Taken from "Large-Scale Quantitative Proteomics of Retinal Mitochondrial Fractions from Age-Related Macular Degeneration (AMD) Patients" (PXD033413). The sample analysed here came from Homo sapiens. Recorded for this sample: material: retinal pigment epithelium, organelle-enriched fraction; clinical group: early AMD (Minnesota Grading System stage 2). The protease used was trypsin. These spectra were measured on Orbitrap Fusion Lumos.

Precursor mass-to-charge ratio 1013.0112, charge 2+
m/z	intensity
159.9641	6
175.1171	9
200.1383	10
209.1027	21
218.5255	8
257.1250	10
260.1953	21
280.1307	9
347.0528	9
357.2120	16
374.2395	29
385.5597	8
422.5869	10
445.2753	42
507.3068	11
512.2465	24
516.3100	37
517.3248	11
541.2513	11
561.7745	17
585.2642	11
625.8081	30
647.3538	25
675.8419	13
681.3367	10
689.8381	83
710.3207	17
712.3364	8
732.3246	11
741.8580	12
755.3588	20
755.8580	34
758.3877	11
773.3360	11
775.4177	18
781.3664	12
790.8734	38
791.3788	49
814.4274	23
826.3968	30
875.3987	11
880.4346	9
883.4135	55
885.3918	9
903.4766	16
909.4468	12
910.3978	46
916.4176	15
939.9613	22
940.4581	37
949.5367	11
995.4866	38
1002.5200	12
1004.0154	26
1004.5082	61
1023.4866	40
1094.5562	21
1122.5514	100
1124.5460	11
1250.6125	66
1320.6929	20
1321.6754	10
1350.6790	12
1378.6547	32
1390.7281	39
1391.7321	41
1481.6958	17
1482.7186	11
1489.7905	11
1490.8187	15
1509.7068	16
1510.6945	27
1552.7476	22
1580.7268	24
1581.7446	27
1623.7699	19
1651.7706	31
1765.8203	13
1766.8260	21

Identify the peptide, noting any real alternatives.
HASREEAELVQQMAANIK
Certainty: near certain, 99%
Competing matches: n/a

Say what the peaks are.
- b2+, 209.1027
- internal QQ, 257.1250
- y2+, 260.1953
- y3-NH3+, 357.2120
- y3+, 374.2395
- y4+, 445.2753
- b9++, 512.2465
- y5+, 516.3100
- b10++, 561.7745
- b11++, 625.8081
- y6+, 647.3538
- b12++, 689.8381
- b6+, 710.3207
- b13++, 755.3588
- b13++ iso1, 755.8580
- y7-NH3+, 758.3877
- y7+, 775.4177
- b7+, 781.3664
- b14++, 790.8734
- b14++ iso1, 791.3788
- b15++, 826.3968
- b16++, 883.4135
- y8+, 903.4766
- b8+, 910.3978
- b17++, 939.9613
- b17++ iso1, 940.4581
- a9+, 995.4866
- precursor-H2O++, 1004.0154
- precursor-NH3++, 1004.5082
- b9+, 1023.4866
- a10+, 1094.5562
- b10+, 1122.5514
- b11+, 1250.6125
- a12+, 1350.6790
- b12+, 1378.6547
- b13+, 1509.7068
- a14+, 1552.7476
- b14+, 1580.7268
- b15+, 1651.7706
- b16+, 1765.8203
- b16+ iso1, 1766.8260

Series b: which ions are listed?
b2, b6, b7, b8, b9, b10, b11, b12, b13, b14, b15, b16 and b17.

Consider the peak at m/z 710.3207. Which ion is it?
The ion at m/z 710.3207 is b6+, corresponding to the first 6 residues (HASREE), charge 1+.

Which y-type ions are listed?
y2, y3, y4, y5, y6, y7 and y8.

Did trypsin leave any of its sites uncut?
1, on the C-terminal side of R4.